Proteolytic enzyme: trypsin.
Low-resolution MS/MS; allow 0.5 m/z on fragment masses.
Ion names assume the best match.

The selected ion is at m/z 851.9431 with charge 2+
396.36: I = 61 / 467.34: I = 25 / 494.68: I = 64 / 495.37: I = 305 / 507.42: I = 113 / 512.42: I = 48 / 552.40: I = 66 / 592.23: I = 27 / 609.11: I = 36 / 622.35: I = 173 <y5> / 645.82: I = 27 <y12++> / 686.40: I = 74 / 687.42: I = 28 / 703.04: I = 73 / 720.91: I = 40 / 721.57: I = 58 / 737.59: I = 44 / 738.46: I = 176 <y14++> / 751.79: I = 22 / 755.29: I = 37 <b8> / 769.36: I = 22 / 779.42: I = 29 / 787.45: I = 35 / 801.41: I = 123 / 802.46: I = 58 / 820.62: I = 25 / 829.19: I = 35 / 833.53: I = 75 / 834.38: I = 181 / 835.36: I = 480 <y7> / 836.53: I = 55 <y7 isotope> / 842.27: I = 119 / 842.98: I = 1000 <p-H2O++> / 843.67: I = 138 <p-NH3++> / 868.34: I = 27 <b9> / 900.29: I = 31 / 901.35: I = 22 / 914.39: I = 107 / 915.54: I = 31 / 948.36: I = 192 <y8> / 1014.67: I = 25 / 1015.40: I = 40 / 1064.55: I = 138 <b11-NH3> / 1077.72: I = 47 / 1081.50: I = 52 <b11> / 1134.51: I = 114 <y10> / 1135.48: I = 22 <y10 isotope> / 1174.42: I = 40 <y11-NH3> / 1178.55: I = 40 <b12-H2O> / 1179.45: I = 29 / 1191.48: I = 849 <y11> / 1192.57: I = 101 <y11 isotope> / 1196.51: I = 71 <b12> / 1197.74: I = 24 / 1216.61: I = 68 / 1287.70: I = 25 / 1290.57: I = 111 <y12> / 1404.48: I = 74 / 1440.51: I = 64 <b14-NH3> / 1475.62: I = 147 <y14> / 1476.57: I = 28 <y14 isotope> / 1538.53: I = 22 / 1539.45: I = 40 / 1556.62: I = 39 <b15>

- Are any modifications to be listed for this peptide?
  Negative.

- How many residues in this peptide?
  It contains 16 residues.

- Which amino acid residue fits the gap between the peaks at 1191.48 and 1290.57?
  The peaks are 99.09 apart, matching valine (V) with residue mass 99.07.

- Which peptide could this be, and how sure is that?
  {"QVANVGGEINVDNFVK": "near certain, 99%"}

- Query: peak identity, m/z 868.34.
  Ion: b9. m/z: 868.34. Corresponds to the first 9 residues (QVANVGGEI), charge 1+.

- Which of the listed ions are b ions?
  b8, b9, b11, b12 and b15.

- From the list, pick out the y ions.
  y5, y7, y8, y10, y11, y12 and y14.

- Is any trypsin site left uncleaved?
  None.